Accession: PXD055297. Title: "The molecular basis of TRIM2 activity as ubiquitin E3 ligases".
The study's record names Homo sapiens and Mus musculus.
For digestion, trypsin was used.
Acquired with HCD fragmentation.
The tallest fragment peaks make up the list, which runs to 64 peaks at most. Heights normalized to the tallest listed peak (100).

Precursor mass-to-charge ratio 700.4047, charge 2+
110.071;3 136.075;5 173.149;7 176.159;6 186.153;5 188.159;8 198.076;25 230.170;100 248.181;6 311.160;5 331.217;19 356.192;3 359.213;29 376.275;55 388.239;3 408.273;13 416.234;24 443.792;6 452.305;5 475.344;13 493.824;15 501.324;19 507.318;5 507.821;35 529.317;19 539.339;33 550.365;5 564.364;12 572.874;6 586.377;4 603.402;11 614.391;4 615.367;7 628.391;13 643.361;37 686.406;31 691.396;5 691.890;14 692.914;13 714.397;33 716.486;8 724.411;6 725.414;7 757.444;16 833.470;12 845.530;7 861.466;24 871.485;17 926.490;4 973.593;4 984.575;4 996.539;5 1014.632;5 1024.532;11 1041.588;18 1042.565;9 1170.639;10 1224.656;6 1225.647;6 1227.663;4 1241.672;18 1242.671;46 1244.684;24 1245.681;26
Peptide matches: {"(tmt)-EGLNAFYK(tmt)": "99%"}
Calculated monoisotopic mass: 1398.7913 Da
Error: +2.5 ppm
Backbone bonds with an ion: 7 of 7
Protein's organism: Mus musculus
Termini: one end was not made by the enzyme
Residues whose order the peaks leave open: none
Fragment matches:
110.071;3(unassigned) 136.075;5(immonium Y) 173.149;7(unassigned) 176.159;6(unassigned) 186.153;5(unassigned) 188.159;8(unassigned) 198.076;25(unassigned) 230.170;100(cleaved tag) 248.181;6(unassigned) 311.160;5(unassigned) 331.217;19(a1) 356.192;3(internal GLNA) 359.213;29(b1) 376.275;55(y1) 388.239;3(a2) 408.273;13(unassigned) 416.234;24(b2) 443.792;6(unassigned) 452.305;5(unassigned) 475.344;13(unassigned) 493.824;15(unassigned) 501.324;19(a3) 507.318;5(unassigned) 507.821;35(unassigned) 529.317;19(b3) 539.339;33(y2) 550.365;5(unassigned) 564.364;12(unassigned) 572.874;6(unassigned) 586.377;4(unassigned) 603.402;11(unassigned) 614.391;4(unassigned) 615.367;7(a4) 628.391;13(unassigned) 643.361;37(b4) 686.406;31(y3) 691.396;5(precursor-H2O^2) 691.890;14(precursor-NH3^2) 692.914;13(unassigned) 714.397;33(b5) 716.486;8(unassigned) 724.411;6(unassigned) 725.414;7(unassigned) 757.444;16(y4) 833.470;12(a6) 845.530;7(unassigned) 861.466;24(b6) 871.485;17(y5) 926.490;4(unassigned) 973.593;4(unassigned) 984.575;4(y6) 996.539;5(a7) 1014.632;5(unassigned) 1024.532;11(b7) 1041.588;18(y7) 1042.565;9(unassigned) 1170.639;10(unassigned) 1224.656;6(unassigned) 1225.647;6(unassigned) 1227.663;4(unassigned) 1241.672;18(unassigned) 1242.671;46(unassigned) 1244.684;24(unassigned) 1245.681;26(unassigned)